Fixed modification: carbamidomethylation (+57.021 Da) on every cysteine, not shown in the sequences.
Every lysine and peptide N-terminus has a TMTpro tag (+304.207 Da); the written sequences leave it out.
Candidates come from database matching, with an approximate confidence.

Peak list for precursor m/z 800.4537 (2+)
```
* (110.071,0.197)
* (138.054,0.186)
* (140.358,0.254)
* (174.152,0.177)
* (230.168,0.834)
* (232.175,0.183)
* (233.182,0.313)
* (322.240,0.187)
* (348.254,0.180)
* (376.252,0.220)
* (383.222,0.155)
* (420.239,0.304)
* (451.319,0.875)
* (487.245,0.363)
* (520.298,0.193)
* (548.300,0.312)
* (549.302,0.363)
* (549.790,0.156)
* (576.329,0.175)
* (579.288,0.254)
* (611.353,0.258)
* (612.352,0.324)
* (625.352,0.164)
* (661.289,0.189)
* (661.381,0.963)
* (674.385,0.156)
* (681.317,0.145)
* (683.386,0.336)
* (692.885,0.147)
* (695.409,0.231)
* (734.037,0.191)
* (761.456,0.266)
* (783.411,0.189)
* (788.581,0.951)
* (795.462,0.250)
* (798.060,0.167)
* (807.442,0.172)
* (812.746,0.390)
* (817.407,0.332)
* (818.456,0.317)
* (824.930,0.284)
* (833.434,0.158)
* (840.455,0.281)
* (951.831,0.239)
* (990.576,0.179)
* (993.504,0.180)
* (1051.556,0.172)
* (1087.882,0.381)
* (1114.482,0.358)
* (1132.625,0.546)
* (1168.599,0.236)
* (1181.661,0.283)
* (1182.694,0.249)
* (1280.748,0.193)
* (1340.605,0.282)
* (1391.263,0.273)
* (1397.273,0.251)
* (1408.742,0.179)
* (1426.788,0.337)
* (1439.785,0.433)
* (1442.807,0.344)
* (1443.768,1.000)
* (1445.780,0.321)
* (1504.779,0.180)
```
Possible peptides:
1. DGALVGTACK, 99%
Formula: C56[13C]14H120N14[15N]4O21S | Precursor error: -1.2 ppm | Intensity explained: 16% | Bonds covered: 6 of 9 | Protein: Coronin-7 (CORO7, P57737) | Residues: 179-188 | Organism: Homo sapiens | Order taken from the database: G2-A3, G6-A8
Explained peaks:
* 661.381 = b4
* 451.319 = y1
* 548.300 = b3
* 420.239 = b1
* 840.455 = y5
* 611.353 = y2
* 520.298 = a3

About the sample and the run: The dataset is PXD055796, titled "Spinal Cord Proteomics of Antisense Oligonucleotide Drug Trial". Material from Homo sapiens was analysed. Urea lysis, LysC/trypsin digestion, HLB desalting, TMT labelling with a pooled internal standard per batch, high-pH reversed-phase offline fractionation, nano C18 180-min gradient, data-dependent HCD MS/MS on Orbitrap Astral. Experimental condition: run type: fraction series; material: spinal cord tissue; extract: high-pH reversed-phase peptide fraction; fraction: 86. Proteins were digested with trypsin. Instrument: Orbitrap Astral, HCD.